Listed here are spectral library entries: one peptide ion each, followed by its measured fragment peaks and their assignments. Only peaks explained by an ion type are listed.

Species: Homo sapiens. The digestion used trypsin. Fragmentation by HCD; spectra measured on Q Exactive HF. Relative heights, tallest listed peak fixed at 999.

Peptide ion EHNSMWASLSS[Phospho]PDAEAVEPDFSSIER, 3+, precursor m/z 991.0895
159.092: 37 = imm W; 171.113: 46 = internal-AV;
175.119: 69 = y1; 213.088: 44 = internal-PD;
229.119: 41 = internal-VE; 267.109: 39 = b2;
300.156: 31 = internal-EAV; 304.162: 34 = y2;
413.168: 32 = internal-PDAE; 475.733: 199 = y8²⁺;
484.205: 53 = internal-PDAEA; 504.280: 55 = y4;
581.215: 45 = b5-H2O; 591.311: 77 = y5;
599.225: 65 = b5; 738.380: 126 = y6;
767.294: 36 = b6-H2O; 785.306: 103 = b6;
831.387: 32 = y15²⁺; 838.331: 49 = b7-H2O;
853.406: 49 = y7; 856.342: 144 = b7;
861.827: 34 = b15²⁺; 897.346: 54 = b16²⁺;
897.849: 65 = b16²⁺ isotope; 925.364: 46 = b8-H2O;
943.375: 80 = b8; 950.460: 999 = y8;
1038.449: 100 = b9-H2O; 1056.459: 161 = b9;
1061.493: 52 = y9-H2O; 1079.503: 527 = y9;
1143.488: 63 = b10; 1178.571: 287 = y10;
1212.516: 47 = b11-H3PO4; 1249.609: 225 = y11;
1378.652: 70 = y12; 1449.684: 31 = y13
How sure: 98%

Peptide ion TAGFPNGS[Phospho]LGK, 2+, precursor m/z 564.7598
120.081: 294 = imm F; 129.103: 94 = y1-H2O;
130.087: 32 = y1-NH3; 145.097: 710 = a2;
147.113: 107 = y1; 173.092: 656 = b2;
177.103: 217 = internal-GF-CO; 204.134: 60 = y2;
205.097: 47 = internal-GF; 212.103: 34 = b3-H2O;
230.114: 773 = b3; 327.682: 198 = y7-H3PO4²⁺;
349.188: 525 = a4; 376.671: 309 = y7²⁺;
377.182: 116 = b4; 443.261: 81 = y5-H3PO4;
450.205: 51 = y8²⁺; 515.767: 54 = precursor-H3PO4²⁺;
557.307: 65 = y6-H3PO4; 654.358: 999 = y7-H3PO4;
734.325: 41 = y7-H2O; 735.307: 52 = y7-NH3;
752.335: 808 = y7; 801.427: 69 = y8-H3PO4;
858.448: 361 = y9-H3PO4; 899.400: 47 = y8;
956.426: 270 = y9
How sure: 99%